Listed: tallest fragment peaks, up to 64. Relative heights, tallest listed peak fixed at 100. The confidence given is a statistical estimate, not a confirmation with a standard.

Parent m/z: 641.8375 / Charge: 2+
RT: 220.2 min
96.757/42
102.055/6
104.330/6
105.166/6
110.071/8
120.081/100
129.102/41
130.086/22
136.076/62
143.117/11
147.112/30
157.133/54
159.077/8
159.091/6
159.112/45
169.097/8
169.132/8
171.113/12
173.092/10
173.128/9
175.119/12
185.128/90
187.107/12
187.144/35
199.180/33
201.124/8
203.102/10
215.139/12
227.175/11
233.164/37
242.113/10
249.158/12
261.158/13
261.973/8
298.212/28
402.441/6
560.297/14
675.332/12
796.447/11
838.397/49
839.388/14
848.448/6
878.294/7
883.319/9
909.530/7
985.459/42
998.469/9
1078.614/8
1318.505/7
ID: LALFYDGENIK
Confidence: 99%
Modifications: none
Elemental formula: C60H91N13O18
Precursor error: -0.0 ppm
Share of listed intensity explained: 58%
Cleavages seen: 6 of 10
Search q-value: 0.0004
Protein: Vacuolar protein sorting-associated protein 26 (TRIADDRAFT_63173, B3RKP8)
Fragment assignments: y1 (147.112), y5 (560.297), y6 (675.332), y7 (838.397), y8 (985.459), b2 (185.128), b3 (298.212), y1-H2O (129.102), y1-NH3 (130.086), a2 (157.133), int. LF-CO (233.164), int. LF (261.158), Imm-E (102.055), Imm-F (120.081), Imm-Y (136.076)

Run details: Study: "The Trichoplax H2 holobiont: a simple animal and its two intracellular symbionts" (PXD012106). Species of origin: Trichoplax sp. H2. Recorded for this sample: material: whole animals. Proteins were cut into peptides with trypsin. Instrument: Q Exactive; fragmentation: HCD.